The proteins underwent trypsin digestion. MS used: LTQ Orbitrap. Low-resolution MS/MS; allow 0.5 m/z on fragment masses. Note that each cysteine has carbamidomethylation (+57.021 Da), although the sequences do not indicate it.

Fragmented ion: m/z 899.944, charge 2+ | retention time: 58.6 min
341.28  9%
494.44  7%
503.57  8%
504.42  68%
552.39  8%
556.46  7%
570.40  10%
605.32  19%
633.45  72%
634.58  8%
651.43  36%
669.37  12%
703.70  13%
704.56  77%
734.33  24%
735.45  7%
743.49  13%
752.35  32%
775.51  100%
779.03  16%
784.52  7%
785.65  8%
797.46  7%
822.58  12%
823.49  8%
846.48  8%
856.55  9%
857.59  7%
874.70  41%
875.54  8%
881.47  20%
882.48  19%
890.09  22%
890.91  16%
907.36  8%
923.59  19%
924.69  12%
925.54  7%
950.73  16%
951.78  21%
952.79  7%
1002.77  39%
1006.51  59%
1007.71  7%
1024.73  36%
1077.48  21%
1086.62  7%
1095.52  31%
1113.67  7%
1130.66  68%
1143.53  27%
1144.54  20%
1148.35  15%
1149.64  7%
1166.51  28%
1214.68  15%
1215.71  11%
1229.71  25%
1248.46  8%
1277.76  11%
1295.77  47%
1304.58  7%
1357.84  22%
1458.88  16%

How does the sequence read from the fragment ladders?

The 2+ precursor ion, m/z 899.944, has neutral mass 1797.873 Da.

Reading the y ions from the C-terminus, with water plus a proton (19.018) as the start:
y(n) 341.28: +322.26 = a gap, left open
y(n) 504.42: +163.14 = Y
y(n) 633.45: +129.03 = E
y(n) 704.56: +71.11 = A
y(n) 775.51: +70.95 = A
y(n) 874.70: +99.19 = V
y(n) 1002.77: +128.07 = K/Q
y(n) 1130.66: +127.89 = K/Q
y(n) 1229.71: +99.05 = V
y(n) 1357.84: +128.13 = K/Q
Delta (MH+ - last y): 441.04 = a gap, left open

The b series is read from the N-terminus and starts from a proton (1.007):
b(n) 570.40: +569.39 = a gap, left open
b(n) 669.37: +98.97 = V
b(n) 797.46: +128.09 = K/Q
b(n) 1024.73: +227.27 = a mass that would fit A + R, or K/Q + V, or L/I + N
b(n) 1295.77: +271.04 = a mass that would fit D + R
b(n) 1458.88: +163.11 = Y
Whole peptide (MH+, less water) minus the last b ion: 321.99 = a gap, left open

Combined: (441.04 Da)(K/Q)V(K/Q)(K/Q)VAAEY(322.26 Da). These steps give only the mass of each gap.

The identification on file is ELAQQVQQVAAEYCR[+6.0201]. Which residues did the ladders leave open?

441.04: ELAQ, 441.222 by calculation
322.26: C[+57.0215]R[+6.0201], 322.152 by calculation
The peptide's calculated mass is 1797.878 Da.

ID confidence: confident, 99%
Peak assignments:
| m/z | ion |
|---|---|
| 341.28 | y2 |
| 504.42 | y3 |
| 633.45 | y4 |
| 704.56 | y5 |
| 775.51 | y6 |
| 874.70 | y7 |
| 1002.77 | y8 |
| 1130.66 | y9 |
| 1229.71 | y10 |
| 1357.84 | y11 |
| 743.49 | y12^2+ |
| 779.03 | y13^2+ |
| 570.40 | b5 |
| 669.37 | b6 |
| 797.46 | b7 |
| 1024.73 | b9 |
| 1295.77 | b12 |
| 1458.88 | b13 |
| 856.55 | y7-18 |
| 1113.67 | y9-17 |
| 552.39 | b5-18 |
| 651.43 | b6-18 |
| 1149.64 | b11-17 |
| 1277.76 | b12-18 |
| 634.58 | y4 13C |
| 875.54 | y7 13C |